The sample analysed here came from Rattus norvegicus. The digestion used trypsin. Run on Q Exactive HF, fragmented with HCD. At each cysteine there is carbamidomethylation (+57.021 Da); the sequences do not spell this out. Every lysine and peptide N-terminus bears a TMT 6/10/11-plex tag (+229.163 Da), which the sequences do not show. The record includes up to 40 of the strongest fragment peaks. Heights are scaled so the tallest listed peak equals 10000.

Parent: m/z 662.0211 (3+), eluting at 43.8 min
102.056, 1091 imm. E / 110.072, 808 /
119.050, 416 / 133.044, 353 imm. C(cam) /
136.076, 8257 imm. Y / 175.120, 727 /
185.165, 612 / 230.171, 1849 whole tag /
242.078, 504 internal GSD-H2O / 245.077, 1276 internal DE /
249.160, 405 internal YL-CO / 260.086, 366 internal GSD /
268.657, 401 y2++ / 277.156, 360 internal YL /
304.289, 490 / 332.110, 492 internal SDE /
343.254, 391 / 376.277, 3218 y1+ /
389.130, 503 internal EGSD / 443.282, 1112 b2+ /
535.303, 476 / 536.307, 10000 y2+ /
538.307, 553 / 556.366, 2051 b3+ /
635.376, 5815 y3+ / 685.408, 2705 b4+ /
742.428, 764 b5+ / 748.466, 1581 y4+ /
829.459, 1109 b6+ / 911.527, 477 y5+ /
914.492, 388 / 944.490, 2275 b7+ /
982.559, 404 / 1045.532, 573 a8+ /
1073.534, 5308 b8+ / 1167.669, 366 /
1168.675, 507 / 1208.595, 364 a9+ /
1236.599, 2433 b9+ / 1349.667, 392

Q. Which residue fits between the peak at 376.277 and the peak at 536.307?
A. The interval measures 160.030 and matches cysteine (C) with carbamidomethylation, residue mass 160.031.

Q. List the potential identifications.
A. NVLEGSDEYLVCK
Probability correct: 0.99

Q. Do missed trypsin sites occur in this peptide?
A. Count: 0.